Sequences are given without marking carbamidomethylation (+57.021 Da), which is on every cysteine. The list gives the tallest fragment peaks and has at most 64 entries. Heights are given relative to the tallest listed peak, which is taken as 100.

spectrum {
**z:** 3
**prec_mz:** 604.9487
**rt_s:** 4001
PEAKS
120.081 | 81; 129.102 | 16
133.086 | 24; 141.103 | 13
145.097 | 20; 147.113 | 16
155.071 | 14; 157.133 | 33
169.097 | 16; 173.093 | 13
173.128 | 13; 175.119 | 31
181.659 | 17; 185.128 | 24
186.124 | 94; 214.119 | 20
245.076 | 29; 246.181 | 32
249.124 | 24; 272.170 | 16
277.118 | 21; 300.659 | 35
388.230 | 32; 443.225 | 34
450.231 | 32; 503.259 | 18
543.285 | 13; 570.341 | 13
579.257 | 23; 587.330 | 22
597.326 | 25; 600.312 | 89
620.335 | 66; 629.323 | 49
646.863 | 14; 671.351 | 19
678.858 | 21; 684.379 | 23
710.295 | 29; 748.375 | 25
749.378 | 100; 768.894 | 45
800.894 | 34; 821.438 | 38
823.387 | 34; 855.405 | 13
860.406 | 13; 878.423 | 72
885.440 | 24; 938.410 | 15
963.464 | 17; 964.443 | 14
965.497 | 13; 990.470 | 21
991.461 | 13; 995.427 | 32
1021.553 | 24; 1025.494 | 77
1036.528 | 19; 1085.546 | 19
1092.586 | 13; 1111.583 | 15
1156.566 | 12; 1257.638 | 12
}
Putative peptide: SYRGDMIN(deam)GFAPDAAAR (0.99)
Theoretical neutral mass: 1811.8261 Da
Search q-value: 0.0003
From protein: Phospho-2-dehydro-3-deoxyheptonate aldolase AroG (aroG, O53512)
Position in protein: 146-162
Order not shown by the fragments: S1-D5
Annotation: y1 (175.119); y4 (388.230); y5 (503.259); y6 (600.312); y6²⁺ (300.659); y7 (671.351); y10 (990.470); b5 (579.257); b6 (710.295); b7 (823.387); b8 (938.410); b9 (995.427); y11-H2O (1085.546); internal AAA (214.119); imm(F) (120.081)

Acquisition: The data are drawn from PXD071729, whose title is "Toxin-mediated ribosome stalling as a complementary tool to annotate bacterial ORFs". In terms of species, the sample is from Mycobacterium tuberculosis H37Rv. Digestion of the proteins employed trypsin. Instrument used: Orbitrap Eclipse.